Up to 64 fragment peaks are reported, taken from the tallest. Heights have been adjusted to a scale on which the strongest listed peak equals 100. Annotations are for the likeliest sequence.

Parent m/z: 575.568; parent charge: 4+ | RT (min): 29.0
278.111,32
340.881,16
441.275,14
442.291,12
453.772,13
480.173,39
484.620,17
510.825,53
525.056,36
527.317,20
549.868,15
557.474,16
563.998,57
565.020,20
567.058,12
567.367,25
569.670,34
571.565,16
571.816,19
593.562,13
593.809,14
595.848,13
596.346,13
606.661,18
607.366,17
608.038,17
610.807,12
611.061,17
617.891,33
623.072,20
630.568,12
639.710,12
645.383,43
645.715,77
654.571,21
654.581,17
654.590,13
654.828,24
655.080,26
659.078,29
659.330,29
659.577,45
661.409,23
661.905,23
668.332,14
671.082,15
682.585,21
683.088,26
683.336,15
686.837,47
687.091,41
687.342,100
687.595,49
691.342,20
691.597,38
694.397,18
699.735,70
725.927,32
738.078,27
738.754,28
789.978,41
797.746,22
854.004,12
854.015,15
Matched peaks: y8^2 (442.291), y9^2 +H (510.825), y9^3 (340.881), y10^2 +L (567.367), y11^2 +T (617.891), y12^2 +S (661.409), y12^3 (441.275), y13^2 +E (725.927), y14^2 +K (789.978), y15^2 +Q (854.004), y15^3 (569.670), y16^3 +I (607.366), y17^3 +N (645.383), y18^3 +Y (699.735), y18^4 (525.056), y19^3 +D (738.078), b4 (480.173), y17^3 iso1 (645.715), y12^2 iso1 (661.905)
Call: SDYNIQKESTLHLVLRLRGG (prob. 99%)
Mods: none
Chemical formula: C100H167N31O31
Backbone bonds with an ion: 12 of 19
Order not fixed by the main ion series: L13-G20

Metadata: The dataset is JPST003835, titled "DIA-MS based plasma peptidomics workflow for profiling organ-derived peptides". The origin of the sample is Mus musculus. Endogenous peptide extraction from mouse plasma (6 µL equivalent) and organs (400 µg equivalent); timsTOF HT LC-MS with DDA and DIA acquisition; some liver DDA runs compare precursor charge ranges 1-5 and 2-5. The sample: material: hippocampus; extract: endogenous peptide extract. No protease was added before measurement. Run on timsTOF HT.